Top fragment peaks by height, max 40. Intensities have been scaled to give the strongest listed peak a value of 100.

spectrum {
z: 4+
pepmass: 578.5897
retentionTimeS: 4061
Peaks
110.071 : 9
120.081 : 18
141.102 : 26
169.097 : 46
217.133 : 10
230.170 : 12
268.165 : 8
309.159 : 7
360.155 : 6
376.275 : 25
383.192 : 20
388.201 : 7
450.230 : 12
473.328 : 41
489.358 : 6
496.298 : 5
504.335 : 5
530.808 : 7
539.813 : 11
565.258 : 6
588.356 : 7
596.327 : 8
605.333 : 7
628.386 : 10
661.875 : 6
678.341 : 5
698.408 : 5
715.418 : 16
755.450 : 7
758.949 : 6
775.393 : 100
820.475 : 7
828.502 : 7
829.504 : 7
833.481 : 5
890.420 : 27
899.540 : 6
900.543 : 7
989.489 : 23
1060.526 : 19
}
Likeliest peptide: [TMT6plex]-GIVQNLHSMLPFQQLK[TMT6plex]
Confidence in the match: 0.90
Mods: a TMT 6/10/11-plex tag on the N-terminus and a TMT 6/10/11-plex tag on K16
Elemental formula: C100[13C]8H177N25[15N]2O26S
Calculated mass: 2310.3288 Da
Cleavages seen: 6 of 15
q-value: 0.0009
Species: Mus musculus
Neutral mass: 2310.330 Da
Fragment matches:
m/z 376.275: y1
m/z 120.081: imm. F
m/z 230.170: whole tag
m/z 539.813: b8++
m/z 110.071: imm. H
m/z 596.327: b9-H2O++
m/z 605.333: b9++
m/z 530.808: b8-H2O++
m/z 661.875: b10++
m/z 489.358: y2
m/z 496.298: b7++
Likely also present: [TMT6plex]-LGLDSLAPFDPK[TMT6plex]/3 at m/z 577.67, with y2 473.328, y3 588.356, b4 628.386, b5 715.418, b6 828.502, b7 899.540

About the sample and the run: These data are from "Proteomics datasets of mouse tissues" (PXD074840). Taxonomy: Mus musculus. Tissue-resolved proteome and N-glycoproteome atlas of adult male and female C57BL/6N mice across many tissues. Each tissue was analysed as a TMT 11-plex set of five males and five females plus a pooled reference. Sample conditions: strain: C57BL/6N; sex: male and female mixed in TMT set. Digestion enzyme: trypsin. The fragmentation method was HCD, and the measurements were made on Orbitrap Exploris 240.